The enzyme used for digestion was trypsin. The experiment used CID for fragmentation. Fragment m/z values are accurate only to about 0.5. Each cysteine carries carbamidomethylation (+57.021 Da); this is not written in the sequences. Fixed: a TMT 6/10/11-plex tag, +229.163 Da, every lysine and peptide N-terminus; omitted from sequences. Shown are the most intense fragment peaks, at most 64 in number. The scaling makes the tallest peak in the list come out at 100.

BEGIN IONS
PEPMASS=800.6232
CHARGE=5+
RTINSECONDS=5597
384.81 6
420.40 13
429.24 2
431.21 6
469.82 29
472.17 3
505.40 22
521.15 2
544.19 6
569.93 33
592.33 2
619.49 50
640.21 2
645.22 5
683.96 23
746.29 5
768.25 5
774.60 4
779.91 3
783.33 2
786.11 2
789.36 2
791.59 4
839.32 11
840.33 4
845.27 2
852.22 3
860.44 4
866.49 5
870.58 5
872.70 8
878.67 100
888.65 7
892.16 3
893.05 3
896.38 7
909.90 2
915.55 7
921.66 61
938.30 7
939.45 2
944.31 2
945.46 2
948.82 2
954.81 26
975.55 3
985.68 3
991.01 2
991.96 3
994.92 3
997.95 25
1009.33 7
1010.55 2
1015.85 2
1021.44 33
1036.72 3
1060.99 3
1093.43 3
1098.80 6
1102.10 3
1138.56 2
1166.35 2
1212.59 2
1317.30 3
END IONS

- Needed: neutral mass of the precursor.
  3998.080 Da [(m/z − 1.00728) × 5].

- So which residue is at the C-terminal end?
  R, that is, arginine.

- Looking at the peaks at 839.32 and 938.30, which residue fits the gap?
  That is a gap of 98.98, so it matches valine (V) (residue mass 99.07).

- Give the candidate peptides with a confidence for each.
    IEPAQAVAEVEPLPEDYYTRPVNLTEVTTLQQR | confident

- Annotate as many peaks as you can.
  878.67: y22+++ or y15++ | 921.66: y23+++ | 619.49: b10++ | 569.93: b9++ | 1021.44: y26+++ | 469.82: b7++ | 954.81: y24+++ | 683.96: b11++ | 505.40: b8++ | 420.40: b6++ | 839.32: b6 | 872.70: y22-H2O+++ or y22-NH3+++ | 938.30: b7 | 1009.33: b8 | 431.21: y3 | 544.19: y4 | 746.29: y6 | 768.25: b5 | 645.22: y5 | 840.33: b6 13C | 1317.30: y22++ | 472.17: b2 | 640.21: b4 | 939.45: b7 13C | 1138.56: b9 | 845.27: y7

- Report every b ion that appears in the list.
  b2, b4, b5, b6, b7, b8, b9, b10 and b11.

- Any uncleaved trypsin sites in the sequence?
  None present.

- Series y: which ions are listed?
  y3, y4, y5, y6, y7, y22, y23, y24 and y26.

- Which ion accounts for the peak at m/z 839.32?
  The ion at m/z 839.32 is b6, corresponding to the first 6 residues (IEPAQA), charge 1+.